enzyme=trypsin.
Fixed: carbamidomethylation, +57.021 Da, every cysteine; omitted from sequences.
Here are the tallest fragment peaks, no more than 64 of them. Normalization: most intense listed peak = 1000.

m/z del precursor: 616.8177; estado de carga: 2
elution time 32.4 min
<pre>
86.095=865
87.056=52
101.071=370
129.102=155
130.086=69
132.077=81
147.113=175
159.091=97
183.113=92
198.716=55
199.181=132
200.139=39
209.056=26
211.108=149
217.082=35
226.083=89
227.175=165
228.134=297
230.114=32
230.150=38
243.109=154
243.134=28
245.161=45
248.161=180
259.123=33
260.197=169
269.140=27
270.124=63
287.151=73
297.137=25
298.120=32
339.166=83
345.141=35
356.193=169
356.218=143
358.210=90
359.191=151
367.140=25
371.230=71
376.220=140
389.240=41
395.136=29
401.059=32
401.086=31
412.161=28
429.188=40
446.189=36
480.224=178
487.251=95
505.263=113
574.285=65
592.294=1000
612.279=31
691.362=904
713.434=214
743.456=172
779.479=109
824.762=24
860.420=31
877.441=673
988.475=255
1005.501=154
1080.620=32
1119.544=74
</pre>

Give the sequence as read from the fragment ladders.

The uncharged mass of the precursor at m/z 616.8177 (2+) is 1231.621 Da.

y ladder as read from the C-terminus, with water plus a proton (19.018) as the base:
y1 147.113: +128.095 = K
y2 248.161: +101.048 = T
y3 376.220: +128.059 = Q
y4 505.263: +129.043 = E
y5 592.294: +87.031 = S
y6 691.362: +99.068 = V
y7 877.441: +186.079 = W
y8 1005.501: +128.060 = Q
y9 1119.544: +114.043 = N
Step from the final y ion to the whole peptide (MH+): 113.08 = L/I

b series, reading in from the N-terminus, initial value a proton (1.007):
b2 228.134: +227.127 = a gap, perhaps A + R, or L/I + N, or Q + V
b3 356.193: +128.059 = Q

The matching sequence is INQWVSEQTK, which has a calculated mass of 1231.620 Da. These steps cannot tell L from I.

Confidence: almost certain, 99%
Peaks accounted for:
- y1 +K, 147.113
- y2 +T, 248.161
- y3 +Q, 376.220
- y4 +E, 505.263
- y5 +S, 592.294
- y6 +V, 691.362
- y7 +W, 877.441
- y8 +Q, 1005.501
- y9 +N, 1119.544
- b2 +IN, 228.134
- b3 +Q, 356.193
- y1-H2O, 129.102
- y1-NH3, 130.086
- y2-H2O, 230.150
- y3-H2O, 358.210
- y3-NH3, 359.191
- y4-H2O, 487.251
- y5-H2O, 574.285
- y7-NH3, 860.420
- y8-NH3, 988.475
- b2-NH3, 211.108
- b3-NH3, 339.166
- a2, 200.139
- int. SE, 217.082
- int. QT, 230.114
- int. NQ, 243.109
- int. SEQ, 345.141
- int. NQW, 429.188
- int. SEQT, 446.189
- immonium L/I, 86.095
- immonium N, 87.056
- immonium Q, 101.071
- immonium W, 159.091